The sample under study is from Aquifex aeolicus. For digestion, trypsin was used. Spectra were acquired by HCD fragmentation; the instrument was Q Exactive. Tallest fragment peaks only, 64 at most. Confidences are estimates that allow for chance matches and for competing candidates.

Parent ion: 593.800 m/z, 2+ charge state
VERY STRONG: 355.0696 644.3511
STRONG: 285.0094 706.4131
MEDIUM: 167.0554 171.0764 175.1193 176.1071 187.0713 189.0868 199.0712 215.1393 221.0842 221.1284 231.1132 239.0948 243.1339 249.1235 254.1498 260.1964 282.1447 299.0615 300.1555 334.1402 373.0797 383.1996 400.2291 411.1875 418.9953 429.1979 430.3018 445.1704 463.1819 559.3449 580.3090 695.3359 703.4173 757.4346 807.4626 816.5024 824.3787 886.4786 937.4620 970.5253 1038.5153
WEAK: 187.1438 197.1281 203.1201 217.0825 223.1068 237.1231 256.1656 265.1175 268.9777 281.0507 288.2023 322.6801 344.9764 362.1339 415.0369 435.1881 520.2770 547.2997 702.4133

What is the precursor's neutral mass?
It is 1185.585 Da, since (m/z − 1.00728) × 2 gives that value.

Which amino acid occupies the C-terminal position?
Lysine, K.

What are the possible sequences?
ESYTFEGILK
Confidence: 99%

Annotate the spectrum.
189.0868,a2
199.0712,b2-H2O
217.0825,b2
260.1964,y2
362.1339,b3-H2O
430.3018,y4
463.1819,b4-H2O
520.2770,y9-H2O^2+
559.3449,y5
706.4131,y6
807.4626,y7
970.5253,y8

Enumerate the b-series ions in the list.
b2.

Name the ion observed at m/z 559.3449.
The m/z 559.3449 peak is y5, meaning the last 5 residues (EGILK), charge 1+.